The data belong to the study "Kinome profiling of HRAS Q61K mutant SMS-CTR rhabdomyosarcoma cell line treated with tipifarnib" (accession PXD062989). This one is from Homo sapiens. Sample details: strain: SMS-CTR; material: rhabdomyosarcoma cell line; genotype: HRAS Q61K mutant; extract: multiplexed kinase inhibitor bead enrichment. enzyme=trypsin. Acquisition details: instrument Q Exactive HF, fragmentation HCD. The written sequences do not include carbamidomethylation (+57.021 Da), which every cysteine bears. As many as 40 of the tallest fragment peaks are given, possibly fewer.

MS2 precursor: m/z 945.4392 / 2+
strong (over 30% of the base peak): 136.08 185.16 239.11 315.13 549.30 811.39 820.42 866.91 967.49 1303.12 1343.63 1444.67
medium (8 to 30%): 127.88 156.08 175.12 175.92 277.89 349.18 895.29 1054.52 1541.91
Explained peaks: y1 (175.12); b4-H2O (315.13); y3 (349.18); y5 (549.30); y7 (811.39); y9 (967.49); y10 (1054.52); y13 (1343.63); y14 (1444.67)
Candidates, best first: {"SGSTITDSSSGVFDSISSR": "90%"}
Elemental formula: C76H124N22O34; Precursor mass error: -0.6 ppm; Cleavages seen: 8 of 18; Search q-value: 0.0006; Protein match: Oxysterol-binding protein-related protein 3 (OSBPL3, Q9H4L5); Protein's organism: Homo sapiens; Termini: one end was not made by the enzyme